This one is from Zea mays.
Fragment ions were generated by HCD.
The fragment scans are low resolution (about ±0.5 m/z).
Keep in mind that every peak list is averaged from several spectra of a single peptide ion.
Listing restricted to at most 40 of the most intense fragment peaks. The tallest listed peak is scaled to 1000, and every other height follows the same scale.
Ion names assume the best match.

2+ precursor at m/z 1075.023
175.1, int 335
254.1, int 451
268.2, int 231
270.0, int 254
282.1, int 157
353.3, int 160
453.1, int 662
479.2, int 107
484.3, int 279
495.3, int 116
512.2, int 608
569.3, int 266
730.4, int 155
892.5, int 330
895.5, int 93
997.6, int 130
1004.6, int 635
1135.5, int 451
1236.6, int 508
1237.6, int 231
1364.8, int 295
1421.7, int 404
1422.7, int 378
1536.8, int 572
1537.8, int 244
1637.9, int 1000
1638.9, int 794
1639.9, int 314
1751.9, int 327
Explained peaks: y1 175.1 | y9 1004.6 | y10 1135.5 | y11 1236.6 | y12 1364.8 | y13 1421.7 | y14 1536.8 | y15 1637.9 | b4 512.2 | b4-NH3 495.3 | b8-H2O 895.5 | a4 484.3 | y11 isotope 1237.6 | y13 isotope 1422.7 | y14 isotope 1537.8 | y15 isotope 1638.9
First choice: DPWLTDGQTMIISSVWGSR (90%)
Elemental formula: C95H145N25O30S | Theoretical neutral mass: 2148.0310 Da | Residues the ladder does not order: D1-L4, I11-S18